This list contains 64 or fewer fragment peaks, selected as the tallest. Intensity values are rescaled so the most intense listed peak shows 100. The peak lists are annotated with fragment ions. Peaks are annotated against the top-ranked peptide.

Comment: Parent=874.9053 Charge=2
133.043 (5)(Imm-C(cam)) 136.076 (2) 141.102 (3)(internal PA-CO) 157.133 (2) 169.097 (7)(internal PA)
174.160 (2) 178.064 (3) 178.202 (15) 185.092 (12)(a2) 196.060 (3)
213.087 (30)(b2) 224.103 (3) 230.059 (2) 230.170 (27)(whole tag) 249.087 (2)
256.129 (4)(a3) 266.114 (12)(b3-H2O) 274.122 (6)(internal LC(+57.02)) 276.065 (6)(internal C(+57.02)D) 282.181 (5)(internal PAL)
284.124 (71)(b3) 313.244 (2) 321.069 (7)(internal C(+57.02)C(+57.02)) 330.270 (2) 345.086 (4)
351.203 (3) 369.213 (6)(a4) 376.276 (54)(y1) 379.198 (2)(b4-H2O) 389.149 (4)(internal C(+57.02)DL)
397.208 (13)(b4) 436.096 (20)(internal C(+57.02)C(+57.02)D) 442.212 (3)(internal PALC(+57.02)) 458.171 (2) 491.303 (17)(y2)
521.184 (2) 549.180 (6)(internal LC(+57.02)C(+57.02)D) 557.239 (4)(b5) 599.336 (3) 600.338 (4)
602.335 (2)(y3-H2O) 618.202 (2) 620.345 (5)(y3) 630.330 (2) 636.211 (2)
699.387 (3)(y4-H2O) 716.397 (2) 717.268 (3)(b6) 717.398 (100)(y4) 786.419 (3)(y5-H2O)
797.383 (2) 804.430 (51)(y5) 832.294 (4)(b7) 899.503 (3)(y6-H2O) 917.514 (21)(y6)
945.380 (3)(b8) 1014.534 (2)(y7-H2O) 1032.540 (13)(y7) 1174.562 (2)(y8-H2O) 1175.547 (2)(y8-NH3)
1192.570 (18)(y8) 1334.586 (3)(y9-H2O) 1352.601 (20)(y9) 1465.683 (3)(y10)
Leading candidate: DPALC(+57.02)C(+57.02)DLSPEDK(+229.16)
Confidence: confident, 99%
Close rivals: none in contention
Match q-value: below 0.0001; Precursor neutral mass: 1747.796 Da; Residues whose order the peaks leave open: D1-P2

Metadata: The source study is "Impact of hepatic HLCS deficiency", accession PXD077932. Sample origin: Mus musculus. Experimental condition: run type: fraction series; material: liver; genotype: Hlcs floxed; time: 24 h fasted; tmt mix: eGFP-injected control and iCre-injected Hlcs liver knockout; fraction: 14. Enzymatic digestion was performed using trypsin. MS2 spectra: HCD, acquired on Orbitrap Fusion Lumos.